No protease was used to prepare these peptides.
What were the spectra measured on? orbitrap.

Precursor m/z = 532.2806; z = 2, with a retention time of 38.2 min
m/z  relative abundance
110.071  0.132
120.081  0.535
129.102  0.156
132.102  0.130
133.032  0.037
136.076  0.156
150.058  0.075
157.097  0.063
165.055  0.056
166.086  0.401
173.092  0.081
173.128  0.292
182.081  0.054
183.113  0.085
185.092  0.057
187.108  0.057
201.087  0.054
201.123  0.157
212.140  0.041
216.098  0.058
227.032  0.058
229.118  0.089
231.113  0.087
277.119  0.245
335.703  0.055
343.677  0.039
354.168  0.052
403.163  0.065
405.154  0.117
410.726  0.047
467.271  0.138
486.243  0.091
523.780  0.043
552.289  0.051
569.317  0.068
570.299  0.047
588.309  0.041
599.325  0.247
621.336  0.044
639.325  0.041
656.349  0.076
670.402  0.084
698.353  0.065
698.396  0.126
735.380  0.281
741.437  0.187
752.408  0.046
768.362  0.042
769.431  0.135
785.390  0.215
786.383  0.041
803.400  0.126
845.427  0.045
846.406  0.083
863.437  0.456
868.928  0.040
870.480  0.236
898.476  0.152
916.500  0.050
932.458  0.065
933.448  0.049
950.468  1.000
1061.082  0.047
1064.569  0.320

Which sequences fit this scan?
LSQNRVAEF
Confidence in the match: 99%
Other contenders: none in contention

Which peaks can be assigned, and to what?
y1 = 166.086 | y5 = 621.336 | y6 = 735.380 | y7 = 863.437 | y8 = 950.468 | b2 = 201.123 | b5 = 599.325 | b6 = 698.396 | b7 = 769.431 | b8 = 898.476 | y2-18 = 277.119 | y7-18 = 845.427 | y7-17 = 846.406 | y8-18 = 932.458 | y8-17 = 933.448 | b2-18 = 183.113 | b7-17 = 752.408 | a2 = 173.128 | a6 = 670.402 | a7 = 741.437 | a8 = 870.480 | int(AE-28) = 173.092 | int(AE) = 201.087 | int(SQ) = 216.098 | int(SQNR) = 486.243 | immonium F = 120.081

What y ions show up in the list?
y1, y5, y6, y7 and y8.

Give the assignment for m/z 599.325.
m/z 599.325 corresponds to b5, i.e. the first 5 residues (LSQNR), charge 1+.